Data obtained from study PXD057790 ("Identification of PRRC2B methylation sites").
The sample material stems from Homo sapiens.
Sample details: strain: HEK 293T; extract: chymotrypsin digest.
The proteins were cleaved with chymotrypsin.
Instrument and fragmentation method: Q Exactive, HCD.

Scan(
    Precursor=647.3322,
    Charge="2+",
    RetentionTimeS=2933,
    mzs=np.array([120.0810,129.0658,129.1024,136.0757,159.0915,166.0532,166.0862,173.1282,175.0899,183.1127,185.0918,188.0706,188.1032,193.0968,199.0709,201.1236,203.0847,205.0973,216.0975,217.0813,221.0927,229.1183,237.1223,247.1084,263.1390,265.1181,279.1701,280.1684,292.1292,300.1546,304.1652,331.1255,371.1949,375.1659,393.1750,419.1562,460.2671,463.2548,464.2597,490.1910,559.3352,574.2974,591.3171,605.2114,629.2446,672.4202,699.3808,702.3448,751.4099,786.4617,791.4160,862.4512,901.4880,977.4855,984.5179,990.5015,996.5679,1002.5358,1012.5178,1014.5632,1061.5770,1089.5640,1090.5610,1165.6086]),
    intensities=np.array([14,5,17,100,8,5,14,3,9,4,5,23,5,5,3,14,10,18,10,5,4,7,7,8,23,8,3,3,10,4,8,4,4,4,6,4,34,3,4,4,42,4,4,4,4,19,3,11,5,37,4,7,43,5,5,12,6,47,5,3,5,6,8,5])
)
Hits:
1. AGYTDNLVRVW | 0.99
Precursor error: -1.1 ppm
Bond coverage: 9 of 10
Species: Homo sapiens
Fragment ions: 205.0973 is y1 +W; 304.1652 is y2 +V; 460.2671 is y3 +R; 559.3352 is y4 +V; 672.4202 is y5 +L; 786.4617 is y6 +N; 901.4880 is y7 +D; 1002.5358 is y8 +T; 1165.6086 is y9 +Y; 129.0658 is b2 +AG; 292.1292 is b3 +Y; 393.1750 is b4 +T; 990.5015 is b9; 1089.5640 is b10 +V; 984.5179 is y8-H2O; 574.2974 is y9-H2O 2+; 375.1659 is b4-H2O; 490.1910 is b5-H2O; 1061.5770 is a10; 193.0968 is internal GY-CO; 199.0709 is internal TD-H2O; 217.0813 is internal TD; 221.0927 is internal GY; 237.1223 is internal YT-CO; 247.1084 is internal YT-H2O; 265.1181 is internal YT; 331.1255 is internal TDN; 136.0757 is immonium Y; 159.0915 is immonium W; 1090.5610 is b10 isotope